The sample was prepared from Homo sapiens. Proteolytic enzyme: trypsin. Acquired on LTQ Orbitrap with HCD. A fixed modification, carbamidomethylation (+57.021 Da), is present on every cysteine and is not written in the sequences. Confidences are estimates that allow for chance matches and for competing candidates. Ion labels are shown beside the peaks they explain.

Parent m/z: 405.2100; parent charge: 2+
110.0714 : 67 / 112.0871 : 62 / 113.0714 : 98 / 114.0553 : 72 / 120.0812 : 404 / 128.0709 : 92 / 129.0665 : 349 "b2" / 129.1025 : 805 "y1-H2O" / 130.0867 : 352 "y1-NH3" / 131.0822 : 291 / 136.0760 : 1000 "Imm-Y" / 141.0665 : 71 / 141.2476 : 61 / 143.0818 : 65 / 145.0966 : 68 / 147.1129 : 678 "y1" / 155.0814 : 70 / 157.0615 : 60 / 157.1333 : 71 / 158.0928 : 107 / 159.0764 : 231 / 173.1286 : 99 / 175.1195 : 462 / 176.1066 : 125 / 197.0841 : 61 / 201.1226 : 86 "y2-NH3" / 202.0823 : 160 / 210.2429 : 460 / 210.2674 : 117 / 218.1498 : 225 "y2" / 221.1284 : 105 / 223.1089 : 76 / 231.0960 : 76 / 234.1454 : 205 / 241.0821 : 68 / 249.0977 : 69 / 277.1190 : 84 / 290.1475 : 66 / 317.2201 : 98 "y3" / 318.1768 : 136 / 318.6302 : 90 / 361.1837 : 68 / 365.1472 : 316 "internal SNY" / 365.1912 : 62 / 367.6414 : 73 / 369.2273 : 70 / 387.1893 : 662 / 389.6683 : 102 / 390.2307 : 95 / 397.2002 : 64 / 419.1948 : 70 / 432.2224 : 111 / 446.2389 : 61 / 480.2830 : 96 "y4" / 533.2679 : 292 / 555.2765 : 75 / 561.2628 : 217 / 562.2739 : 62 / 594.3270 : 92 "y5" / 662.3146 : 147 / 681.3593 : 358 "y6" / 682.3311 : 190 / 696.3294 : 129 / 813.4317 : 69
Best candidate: GASNYVAK
Confidence: 90%
Theoretical neutral mass: 808.4079 Da; Precursor mass error: -3.0 ppm; Cleavages seen: 6 of 7; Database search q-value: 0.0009; Organism: Homo sapiens; Neutral mass: 808.405 Da; Residues the ladder does not order: G1-A2